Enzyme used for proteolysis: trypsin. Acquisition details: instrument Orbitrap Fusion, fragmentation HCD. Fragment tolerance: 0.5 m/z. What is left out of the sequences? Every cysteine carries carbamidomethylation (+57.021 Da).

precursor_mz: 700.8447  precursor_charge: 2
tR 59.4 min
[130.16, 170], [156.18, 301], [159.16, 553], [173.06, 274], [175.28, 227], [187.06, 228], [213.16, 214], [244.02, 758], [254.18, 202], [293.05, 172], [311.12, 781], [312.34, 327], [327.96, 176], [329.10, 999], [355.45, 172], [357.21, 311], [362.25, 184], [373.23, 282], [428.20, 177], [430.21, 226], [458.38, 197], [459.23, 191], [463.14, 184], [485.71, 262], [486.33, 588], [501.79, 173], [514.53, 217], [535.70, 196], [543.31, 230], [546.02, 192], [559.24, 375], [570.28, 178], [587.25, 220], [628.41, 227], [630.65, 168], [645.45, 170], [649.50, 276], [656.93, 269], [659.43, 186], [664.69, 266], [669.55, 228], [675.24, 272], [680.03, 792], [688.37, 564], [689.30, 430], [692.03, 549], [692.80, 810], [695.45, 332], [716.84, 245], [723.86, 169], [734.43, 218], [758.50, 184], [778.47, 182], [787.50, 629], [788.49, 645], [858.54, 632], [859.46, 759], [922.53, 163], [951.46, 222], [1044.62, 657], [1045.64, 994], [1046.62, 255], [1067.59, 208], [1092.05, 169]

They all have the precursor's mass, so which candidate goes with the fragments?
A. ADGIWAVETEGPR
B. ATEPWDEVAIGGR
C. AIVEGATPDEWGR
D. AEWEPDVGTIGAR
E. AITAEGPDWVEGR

It's A: ADGIWAVETEGPR. Compare the matched b and y ions: 13 for A, 3 for B, 3 for C, 2 for D and 7 for E.

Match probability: 99%
Labelled peaks: y3 at 329.10, y3-H2O at 311.12, b3 at 244.02, y9 at 1044.62, y8 at 858.54, y7 at 787.50, y6 at 688.37, imm(W) at 159.16, precursor-H2O^2 at 692.03, y5 at 559.24, b7-H2O at 695.45, b4 at 357.21, b5 at 543.31, b2 at 187.06, y1 at 175.28, y2-H2O at 254.18, y4 at 458.38